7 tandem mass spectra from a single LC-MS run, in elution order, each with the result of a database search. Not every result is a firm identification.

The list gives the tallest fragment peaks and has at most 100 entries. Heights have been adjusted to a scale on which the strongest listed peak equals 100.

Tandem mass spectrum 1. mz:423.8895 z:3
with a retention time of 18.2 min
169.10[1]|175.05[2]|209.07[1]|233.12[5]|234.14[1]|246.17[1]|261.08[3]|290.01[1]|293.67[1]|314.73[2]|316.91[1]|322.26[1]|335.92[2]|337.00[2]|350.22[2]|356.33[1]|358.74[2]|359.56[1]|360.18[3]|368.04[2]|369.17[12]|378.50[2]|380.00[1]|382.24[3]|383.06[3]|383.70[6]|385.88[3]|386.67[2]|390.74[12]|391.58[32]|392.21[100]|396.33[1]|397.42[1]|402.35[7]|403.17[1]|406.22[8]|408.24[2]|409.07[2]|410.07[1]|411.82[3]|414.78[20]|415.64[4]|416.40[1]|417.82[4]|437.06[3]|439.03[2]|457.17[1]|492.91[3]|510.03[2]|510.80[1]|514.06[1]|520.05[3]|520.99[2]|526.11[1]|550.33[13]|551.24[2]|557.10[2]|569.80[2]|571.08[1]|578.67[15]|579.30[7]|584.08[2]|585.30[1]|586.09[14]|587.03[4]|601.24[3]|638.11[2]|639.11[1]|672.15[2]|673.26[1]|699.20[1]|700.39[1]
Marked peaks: no ion series assigned
Leading candidate: unknown

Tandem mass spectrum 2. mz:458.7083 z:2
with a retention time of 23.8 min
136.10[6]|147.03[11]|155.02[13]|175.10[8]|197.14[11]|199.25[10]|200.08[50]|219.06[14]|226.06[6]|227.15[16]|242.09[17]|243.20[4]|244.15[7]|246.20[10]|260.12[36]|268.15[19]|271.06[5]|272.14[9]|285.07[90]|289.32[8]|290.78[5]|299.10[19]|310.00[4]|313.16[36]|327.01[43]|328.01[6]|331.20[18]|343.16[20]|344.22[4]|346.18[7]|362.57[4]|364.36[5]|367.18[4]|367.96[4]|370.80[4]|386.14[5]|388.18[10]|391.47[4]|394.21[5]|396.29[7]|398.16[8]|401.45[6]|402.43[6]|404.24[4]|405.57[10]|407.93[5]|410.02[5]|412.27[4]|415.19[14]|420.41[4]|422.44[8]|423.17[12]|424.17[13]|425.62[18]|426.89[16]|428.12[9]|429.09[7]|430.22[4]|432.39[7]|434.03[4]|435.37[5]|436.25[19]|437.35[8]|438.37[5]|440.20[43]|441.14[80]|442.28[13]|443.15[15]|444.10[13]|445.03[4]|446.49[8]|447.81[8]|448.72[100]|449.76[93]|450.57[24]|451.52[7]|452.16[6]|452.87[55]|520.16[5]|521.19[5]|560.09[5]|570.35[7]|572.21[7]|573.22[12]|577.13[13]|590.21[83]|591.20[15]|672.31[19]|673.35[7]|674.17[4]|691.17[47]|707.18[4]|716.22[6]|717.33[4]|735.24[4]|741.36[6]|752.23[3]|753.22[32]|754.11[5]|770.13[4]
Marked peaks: 147.03 [y1 +K], 260.12 [y2 +L], 590.21 [y5 +ENS], 753.22 [y6 +M(+31.99)], 327.01 [b2 +YM(+31.99)], 770.13 [b6], 242.09 [y2-H2O], 443.15 [y4-H2O], 572.21 [y5-H2O], 573.22 [y5-NH3], 735.24 [y6-H2O], 752.23 [b6-H2O], 299.10 [a2], 591.20 [y5 isotope], 754.11 [y6 isotope]
Leading candidate: YM(+31.99)ENSLK
Reliability: 90%
Molecular formula: C38H61N9O15S
Matched intensity: 20%
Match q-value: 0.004

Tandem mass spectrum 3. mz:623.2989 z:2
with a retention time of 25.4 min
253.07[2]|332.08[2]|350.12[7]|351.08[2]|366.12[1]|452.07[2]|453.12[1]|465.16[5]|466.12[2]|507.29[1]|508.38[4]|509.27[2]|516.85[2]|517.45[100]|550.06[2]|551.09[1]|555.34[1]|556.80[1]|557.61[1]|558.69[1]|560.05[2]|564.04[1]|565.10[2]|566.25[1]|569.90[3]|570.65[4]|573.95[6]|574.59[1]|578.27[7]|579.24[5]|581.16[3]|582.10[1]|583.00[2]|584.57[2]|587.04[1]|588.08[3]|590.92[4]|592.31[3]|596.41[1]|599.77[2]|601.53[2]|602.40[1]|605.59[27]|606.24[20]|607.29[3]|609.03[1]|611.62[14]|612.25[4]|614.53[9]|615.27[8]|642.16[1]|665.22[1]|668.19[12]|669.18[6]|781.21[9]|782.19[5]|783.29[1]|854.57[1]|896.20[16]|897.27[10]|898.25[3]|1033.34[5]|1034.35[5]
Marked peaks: 581.16 [y4], 668.19 [y5 +S], 781.21 [y6 +I], 896.20 [y7 +D], 1033.34 [y8 +H], 517.45 [y8++], 350.12 [b3 +VIH], 465.16 [b4 +D], 578.27 [b5 +I], 614.53 [parent-H2O++], 615.27 [parent-NH3++], 351.08 [b3 isotope], 466.12 [b4 isotope], 582.10 [y4 isotope], 669.18 [y5 isotope], 782.19 [y6 isotope], 897.27 [y7 isotope]
Leading candidate: VIHDISEM(+31.99)NR
Reliability: 85%
Molecular formula: C50H84N16O19S
Matched intensity: 58%
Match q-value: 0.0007

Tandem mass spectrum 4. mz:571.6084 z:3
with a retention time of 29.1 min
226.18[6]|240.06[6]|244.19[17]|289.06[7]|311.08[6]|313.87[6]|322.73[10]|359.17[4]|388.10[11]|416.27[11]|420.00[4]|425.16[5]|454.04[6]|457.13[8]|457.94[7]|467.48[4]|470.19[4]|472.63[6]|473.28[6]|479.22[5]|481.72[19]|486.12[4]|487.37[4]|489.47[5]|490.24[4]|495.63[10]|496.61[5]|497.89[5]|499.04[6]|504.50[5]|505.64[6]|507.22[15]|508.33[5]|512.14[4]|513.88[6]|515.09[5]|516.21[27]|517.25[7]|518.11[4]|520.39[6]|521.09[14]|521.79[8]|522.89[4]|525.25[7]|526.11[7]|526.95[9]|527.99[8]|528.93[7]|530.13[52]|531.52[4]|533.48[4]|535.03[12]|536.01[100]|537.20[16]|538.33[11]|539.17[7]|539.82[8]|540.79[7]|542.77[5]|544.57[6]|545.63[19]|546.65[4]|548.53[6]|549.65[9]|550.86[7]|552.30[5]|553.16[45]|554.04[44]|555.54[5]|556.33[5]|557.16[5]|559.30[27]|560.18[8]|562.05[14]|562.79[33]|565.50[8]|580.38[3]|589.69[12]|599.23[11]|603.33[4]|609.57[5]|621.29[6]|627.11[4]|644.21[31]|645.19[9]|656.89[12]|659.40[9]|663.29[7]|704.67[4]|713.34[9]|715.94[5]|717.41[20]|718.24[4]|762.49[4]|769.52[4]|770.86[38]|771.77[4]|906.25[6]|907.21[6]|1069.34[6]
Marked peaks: no ion series assigned
Leading candidate: unassigned

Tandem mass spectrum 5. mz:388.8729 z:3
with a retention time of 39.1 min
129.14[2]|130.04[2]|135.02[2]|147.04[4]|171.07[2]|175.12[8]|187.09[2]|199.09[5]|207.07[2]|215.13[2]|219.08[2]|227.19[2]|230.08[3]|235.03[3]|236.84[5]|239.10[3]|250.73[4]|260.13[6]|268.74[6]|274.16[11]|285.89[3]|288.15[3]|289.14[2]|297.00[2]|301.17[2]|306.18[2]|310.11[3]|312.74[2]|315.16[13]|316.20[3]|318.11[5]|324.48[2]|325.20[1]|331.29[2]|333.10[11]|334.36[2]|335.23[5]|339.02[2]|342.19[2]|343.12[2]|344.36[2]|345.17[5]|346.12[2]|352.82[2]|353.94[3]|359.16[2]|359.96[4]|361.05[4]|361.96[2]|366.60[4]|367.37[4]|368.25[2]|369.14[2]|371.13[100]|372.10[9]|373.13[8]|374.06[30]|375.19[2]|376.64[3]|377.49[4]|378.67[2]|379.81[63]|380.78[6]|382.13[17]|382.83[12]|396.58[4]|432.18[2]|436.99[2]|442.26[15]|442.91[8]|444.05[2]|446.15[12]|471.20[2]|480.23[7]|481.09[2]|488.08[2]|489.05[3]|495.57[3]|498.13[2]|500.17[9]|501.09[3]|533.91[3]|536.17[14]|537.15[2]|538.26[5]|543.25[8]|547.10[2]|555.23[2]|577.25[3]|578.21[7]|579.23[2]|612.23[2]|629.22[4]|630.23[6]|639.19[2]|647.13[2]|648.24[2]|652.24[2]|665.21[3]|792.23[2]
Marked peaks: 175.12 [y1 +R], 274.16 [y2 +V], 536.17 [y4 +M(+31.99)V], 665.21 [y5 +E], 333.10 [y5++], 500.17 [b4], 629.22 [b5 +E], 315.16 [b5++], 446.15 [b7++ +M(+31.99)V], 382.83 [parent-H2O+++], 501.09 [b4 isotope], 537.15 [y4 isotope]
Leading candidate: RETLEM(+31.99)VVR
Reliability: 90%
Molecular formula: C47H85N15O17S
Matched intensity: 17%
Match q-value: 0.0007

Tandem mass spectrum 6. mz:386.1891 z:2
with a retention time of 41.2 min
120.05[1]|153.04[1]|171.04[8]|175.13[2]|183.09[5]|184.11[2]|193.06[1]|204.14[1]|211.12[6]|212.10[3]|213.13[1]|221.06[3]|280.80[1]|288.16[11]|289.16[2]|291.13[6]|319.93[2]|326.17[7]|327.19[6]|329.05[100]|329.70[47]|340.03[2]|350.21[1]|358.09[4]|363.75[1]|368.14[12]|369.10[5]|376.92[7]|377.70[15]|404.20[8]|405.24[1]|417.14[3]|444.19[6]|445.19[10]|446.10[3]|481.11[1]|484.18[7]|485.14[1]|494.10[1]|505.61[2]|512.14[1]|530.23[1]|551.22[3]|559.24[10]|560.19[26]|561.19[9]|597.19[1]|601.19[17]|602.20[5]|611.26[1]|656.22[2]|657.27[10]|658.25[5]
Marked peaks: 291.13 [y3 +SGK], 404.20 [y4 +L], 221.06 [b2 +M(+31.99)G], 368.14 [b3 +F], 405.24 [y4 isotope]
Leading candidate: M(+31.99)GFLSGK
Reliability: 40%

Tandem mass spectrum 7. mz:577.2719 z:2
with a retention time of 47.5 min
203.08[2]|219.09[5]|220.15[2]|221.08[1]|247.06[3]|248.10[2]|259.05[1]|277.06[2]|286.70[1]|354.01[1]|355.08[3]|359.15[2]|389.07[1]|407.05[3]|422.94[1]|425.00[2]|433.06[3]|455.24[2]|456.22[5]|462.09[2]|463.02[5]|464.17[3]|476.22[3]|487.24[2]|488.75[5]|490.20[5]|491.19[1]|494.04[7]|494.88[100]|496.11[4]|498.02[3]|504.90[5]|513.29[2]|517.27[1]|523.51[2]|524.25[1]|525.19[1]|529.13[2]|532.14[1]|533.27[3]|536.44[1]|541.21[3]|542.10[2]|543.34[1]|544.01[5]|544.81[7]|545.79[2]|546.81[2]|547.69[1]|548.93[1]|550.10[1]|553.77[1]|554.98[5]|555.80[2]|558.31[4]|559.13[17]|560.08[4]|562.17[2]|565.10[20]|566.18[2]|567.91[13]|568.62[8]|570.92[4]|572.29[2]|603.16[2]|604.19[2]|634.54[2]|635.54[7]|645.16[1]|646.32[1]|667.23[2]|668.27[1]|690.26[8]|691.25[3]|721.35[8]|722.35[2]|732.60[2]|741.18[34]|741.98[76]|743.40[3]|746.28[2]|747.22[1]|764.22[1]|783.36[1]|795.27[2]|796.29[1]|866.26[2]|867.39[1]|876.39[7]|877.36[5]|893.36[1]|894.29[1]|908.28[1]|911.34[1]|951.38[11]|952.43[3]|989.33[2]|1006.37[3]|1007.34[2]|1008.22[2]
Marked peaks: 490.20 [y4], 603.16 [y5 +L], 690.26 [y6 +S], 876.39 [y7 +W], 277.06 [b2 +M(+15.99)E], 463.02 [b3 +W], 1006.37 [b8], 567.91 [parent-H2O++], 568.62 [parent-NH3++], 491.19 [y4 isotope], 691.25 [y6 isotope], 877.36 [y7 isotope], 1007.34 [b8 isotope]
Leading candidate: M(+15.99)EWSLTQNK as its M+1 isotope
Reliability: 99%
Molecular formula: C49H77N13O17S
Matched intensity: 13%
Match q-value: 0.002

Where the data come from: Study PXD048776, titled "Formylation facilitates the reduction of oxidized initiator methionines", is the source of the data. Organism of origin: Escherichia coli. The study asks how formylation or acetylation of initiator methionines affects their oxidation and their enzymatic reduction by methionine sulfoxide reductases. These two runs appear to be in vitro assays of a formylated MobB N-terminal substrate reduced by MsrA or by MsrB. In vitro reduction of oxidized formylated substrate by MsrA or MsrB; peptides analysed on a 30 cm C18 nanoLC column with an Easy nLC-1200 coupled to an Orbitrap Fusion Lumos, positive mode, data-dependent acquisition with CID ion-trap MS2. Sample conditions: method: C18 nanoLC, Orbitrap Fusion Lumos, positive mode, DDA CID. The peptides come from proteins digested with trypsin. Which fragmentation method? CID. Fragment m/z values are accurate only to about 0.5.